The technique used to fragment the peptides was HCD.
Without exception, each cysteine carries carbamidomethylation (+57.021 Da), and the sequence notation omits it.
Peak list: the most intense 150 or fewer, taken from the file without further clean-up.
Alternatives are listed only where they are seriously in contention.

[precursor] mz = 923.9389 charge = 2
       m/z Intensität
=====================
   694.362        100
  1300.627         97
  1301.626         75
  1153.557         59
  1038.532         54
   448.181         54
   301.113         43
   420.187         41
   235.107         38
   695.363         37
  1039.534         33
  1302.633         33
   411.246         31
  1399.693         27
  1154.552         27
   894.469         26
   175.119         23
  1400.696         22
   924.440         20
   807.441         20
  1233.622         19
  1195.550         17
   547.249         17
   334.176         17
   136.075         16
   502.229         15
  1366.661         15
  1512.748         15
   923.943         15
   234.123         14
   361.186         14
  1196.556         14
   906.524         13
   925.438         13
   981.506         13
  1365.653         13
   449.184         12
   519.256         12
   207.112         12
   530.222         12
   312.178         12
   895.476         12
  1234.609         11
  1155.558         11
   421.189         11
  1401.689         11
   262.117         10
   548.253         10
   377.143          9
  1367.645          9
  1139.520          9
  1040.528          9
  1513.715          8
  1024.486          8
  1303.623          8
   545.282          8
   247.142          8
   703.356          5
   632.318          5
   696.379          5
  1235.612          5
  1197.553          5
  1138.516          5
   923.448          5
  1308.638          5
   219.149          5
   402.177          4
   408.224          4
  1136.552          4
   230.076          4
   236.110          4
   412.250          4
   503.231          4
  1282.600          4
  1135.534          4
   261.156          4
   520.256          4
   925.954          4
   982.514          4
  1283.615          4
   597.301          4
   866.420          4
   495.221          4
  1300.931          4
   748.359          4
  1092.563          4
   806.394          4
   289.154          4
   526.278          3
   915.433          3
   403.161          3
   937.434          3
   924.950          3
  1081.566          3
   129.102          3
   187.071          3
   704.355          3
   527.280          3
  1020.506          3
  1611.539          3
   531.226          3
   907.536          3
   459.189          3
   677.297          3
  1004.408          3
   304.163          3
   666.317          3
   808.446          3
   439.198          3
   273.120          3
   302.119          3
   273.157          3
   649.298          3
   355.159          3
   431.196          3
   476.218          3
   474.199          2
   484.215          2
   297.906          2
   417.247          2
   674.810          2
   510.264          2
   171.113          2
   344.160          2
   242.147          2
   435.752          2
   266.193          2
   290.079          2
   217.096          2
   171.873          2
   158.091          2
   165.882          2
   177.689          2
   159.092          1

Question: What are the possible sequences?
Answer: ADNFVFDGSSLPADVHR
How sure: 99%

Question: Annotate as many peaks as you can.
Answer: 694.362 (y6) | 1300.627 (y12) | 1301.626 (y12 isotope) | 1153.557 (y11) | 1038.532 (y10) | 448.181 (b4) | 301.113 (b3) | 420.187 (a4) | 695.363 (y6 isotope) | 1039.534 (y10 isotope) | 1302.633 (y12 2nd isotope) | 411.246 (y3) | 1399.693 (y13) | 1154.552 (y11 isotope) | 894.469 (y8) | 175.119 (y1) | 1400.696 (y13 isotope) | 924.440 (parent²⁺ isotope) | 807.441 (y7) | 547.249 (b5) | 923.943 (parent²⁺) | 234.123 (internal NF-CO) | 361.186 (internal NFV) | 981.506 (y9) | 449.184 (b4 isotope) | 519.256 (a5) | 530.222 (b5-NH3) | 312.178 (y2) | 895.476 (y8 isotope) | 1155.558 (y11 2nd isotope) | 421.189 (a4 isotope) | 1401.689 (y13 2nd isotope) | 262.117 (internal NF) | 548.253 (b5 isotope) | 377.143 (internal DNF) | 1040.528 (y10 2nd isotope) | 247.142 (internal FV) | 219.149 (internal FV-CO) | 230.076 (internal DN) | 412.250 (y3 isotope) | 520.256 (a5 isotope) | 982.514 (y9 isotope) | 915.433 (parent-NH3²⁺) | 187.071 (b2) | 531.226 (b5-NH3 isotope) | 677.297 (b6-NH3) | 808.446 (y7 isotope) | 273.120 (a3) | 302.119 (b3 isotope) | 158.091 (y1-NH3)

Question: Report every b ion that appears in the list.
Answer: b2, b3, b4 and b5.

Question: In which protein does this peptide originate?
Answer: Lipid scramblase CLPTM1L (CLPTM1L, Q96KA5), residues 180 to 196.

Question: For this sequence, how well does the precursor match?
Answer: The computed m/z is 923.9396; the error is therefore -0.7 ppm.

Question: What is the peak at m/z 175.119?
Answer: Identity of m/z 175.119: y1 - the last residue (R), charge 1+.